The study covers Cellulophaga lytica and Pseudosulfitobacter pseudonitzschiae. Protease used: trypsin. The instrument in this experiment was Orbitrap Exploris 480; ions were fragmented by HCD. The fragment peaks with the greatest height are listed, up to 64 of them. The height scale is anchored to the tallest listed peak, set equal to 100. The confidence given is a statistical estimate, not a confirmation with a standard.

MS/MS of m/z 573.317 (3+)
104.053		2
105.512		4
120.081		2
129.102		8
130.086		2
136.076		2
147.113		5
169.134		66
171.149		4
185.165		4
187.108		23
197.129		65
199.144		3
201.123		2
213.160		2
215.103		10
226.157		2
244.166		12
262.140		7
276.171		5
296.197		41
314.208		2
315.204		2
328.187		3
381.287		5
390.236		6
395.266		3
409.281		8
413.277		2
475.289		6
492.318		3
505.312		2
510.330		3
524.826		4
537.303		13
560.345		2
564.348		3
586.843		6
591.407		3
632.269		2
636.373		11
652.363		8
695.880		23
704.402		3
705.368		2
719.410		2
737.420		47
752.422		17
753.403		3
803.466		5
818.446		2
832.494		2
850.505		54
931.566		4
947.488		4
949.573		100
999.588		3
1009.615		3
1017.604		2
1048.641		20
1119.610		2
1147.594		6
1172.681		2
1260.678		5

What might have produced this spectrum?
* DVLSMYSGLRPLAAPK - 0.99

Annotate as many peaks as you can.
147.113: y1; 244.166: y2; 315.204: y3; 1009.615: y10; 505.312: y10++; 1172.681: y11; 586.843: y11++; 652.363: y12++; 695.880: y13++; 752.422: y14++; 215.103: b2; 328.187: b3; 129.102: y1-H2O; 130.086: y1-NH3; 226.157: y2-H2O; 187.108: a2; 104.053: imm M; 136.076: imm Y